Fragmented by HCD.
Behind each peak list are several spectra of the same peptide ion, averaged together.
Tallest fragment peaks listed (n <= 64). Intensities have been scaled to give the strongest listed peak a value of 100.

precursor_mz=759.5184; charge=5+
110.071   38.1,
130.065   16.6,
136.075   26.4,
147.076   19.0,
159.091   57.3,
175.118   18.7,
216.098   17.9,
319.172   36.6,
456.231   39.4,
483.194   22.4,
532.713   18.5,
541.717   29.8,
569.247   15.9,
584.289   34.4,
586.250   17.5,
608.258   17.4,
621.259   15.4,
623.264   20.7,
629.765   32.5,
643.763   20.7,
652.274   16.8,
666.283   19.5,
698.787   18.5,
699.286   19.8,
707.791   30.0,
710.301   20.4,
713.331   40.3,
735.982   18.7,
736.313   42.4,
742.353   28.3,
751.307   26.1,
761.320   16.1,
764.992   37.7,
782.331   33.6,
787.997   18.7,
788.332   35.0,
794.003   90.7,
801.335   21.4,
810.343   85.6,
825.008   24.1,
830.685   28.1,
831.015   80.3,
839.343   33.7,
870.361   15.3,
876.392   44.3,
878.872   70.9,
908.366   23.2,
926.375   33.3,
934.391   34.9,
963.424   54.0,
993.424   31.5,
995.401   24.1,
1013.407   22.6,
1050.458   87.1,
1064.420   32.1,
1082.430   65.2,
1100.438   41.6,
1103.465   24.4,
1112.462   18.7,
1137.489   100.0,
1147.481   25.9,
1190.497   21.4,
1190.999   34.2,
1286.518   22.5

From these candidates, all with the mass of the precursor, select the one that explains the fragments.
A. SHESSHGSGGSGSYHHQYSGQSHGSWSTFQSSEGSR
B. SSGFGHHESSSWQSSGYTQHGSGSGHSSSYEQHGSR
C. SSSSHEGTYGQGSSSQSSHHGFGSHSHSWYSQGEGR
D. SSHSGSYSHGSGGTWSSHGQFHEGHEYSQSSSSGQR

Selected: B, SSGFGHHESSSWQSSGYTQHGSGSGHSSSYEQHGSR. The matched b and y ions number 4 for A, 29 for B, 4 for C and 2 for D.

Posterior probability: 0.99
Matched peaks: 1137.489 y(10), 794.003 y(23)+++, 1050.458 y(9), 810.343 y(16)++, 878.872 y(17)++, 1082.430 b(11)-H2O, 159.091 imm(W), 963.424 y(8), 876.392 y(7), 736.313 y(21)+++ isotope, 1100.438 b(11), 713.331 y(6), 456.231 y(4), 110.071 imm(H), 764.992 y(22)+++, 319.172 y(3), 934.391 y(18)-NH3++, 584.289 y(5), 1190.999 y(23)++ isotope, 839.343 b(8), 926.375 b(9), 993.424 y(19)++, 707.791 b(13)++, 541.717 b(11)-H2O++, 136.075 imm(Y), 751.307 b(14)++, 1103.465 y(21)++, 995.401 b(10)-H2O, 908.366 b(9)-H2O, 1013.407 b(10), 1286.518 b(12), 801.335 y(16)-H2O++, 1190.497 y(23)++, 643.763 b(12)++, 710.301 b(7), 699.286 b(13)-H2O++ isotope, 666.283 y(12)++, 147.076 a(2), 735.982 y(21)+++, 175.118 y(1), 698.787 b(13)-H2O++, 216.098 QS internal, 586.250 y(17)+++, 569.247 y(10)++, 870.361 y(17)-NH3++